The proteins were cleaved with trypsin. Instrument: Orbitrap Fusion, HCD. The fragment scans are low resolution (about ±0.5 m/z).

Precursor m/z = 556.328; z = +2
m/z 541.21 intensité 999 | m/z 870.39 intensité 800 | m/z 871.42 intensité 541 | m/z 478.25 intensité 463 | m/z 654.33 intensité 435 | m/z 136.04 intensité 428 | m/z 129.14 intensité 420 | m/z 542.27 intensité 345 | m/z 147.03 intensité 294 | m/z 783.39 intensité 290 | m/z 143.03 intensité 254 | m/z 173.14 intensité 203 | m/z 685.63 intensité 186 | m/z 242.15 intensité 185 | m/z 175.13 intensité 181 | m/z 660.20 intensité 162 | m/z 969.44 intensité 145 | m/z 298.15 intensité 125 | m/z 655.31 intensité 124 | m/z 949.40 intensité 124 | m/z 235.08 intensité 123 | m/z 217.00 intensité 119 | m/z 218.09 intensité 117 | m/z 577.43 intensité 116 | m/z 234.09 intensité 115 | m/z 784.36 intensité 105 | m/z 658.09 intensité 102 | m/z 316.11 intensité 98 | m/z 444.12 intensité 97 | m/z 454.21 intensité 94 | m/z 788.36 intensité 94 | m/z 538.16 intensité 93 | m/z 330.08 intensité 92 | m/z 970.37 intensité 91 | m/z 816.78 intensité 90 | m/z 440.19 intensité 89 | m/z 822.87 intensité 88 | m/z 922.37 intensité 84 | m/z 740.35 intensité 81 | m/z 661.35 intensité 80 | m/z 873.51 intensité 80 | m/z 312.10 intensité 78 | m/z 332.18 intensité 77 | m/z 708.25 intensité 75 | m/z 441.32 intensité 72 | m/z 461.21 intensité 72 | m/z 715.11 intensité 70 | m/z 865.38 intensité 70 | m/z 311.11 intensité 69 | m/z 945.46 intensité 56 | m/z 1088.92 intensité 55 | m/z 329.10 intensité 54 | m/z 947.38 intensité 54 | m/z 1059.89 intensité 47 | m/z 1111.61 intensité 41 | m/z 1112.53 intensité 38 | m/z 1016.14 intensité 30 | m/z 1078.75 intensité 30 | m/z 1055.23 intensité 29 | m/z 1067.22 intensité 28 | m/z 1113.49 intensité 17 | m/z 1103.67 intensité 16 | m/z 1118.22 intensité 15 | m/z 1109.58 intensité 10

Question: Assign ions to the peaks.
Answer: y1 +R at 175.13, y4 +GIV at 444.12, y5 +P at 541.21, y6 +L at 654.33, y7 +E at 783.39, y8 +S at 870.39, y9 +V at 969.44, b2 +AA at 143.03, b3 +V at 242.15, b4 +S at 329.10, b4-H2O at 311.11, b4-NH3 at 312.10, b5-H2O at 440.19, b8-NH3 at 708.25, y5 isotope at 542.27, y6 isotope at 655.31, y7 isotope at 784.36, y8 isotope at 871.42, y9 isotope at 970.37

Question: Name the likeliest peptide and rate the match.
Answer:
- AAVSELPGIVR [99%]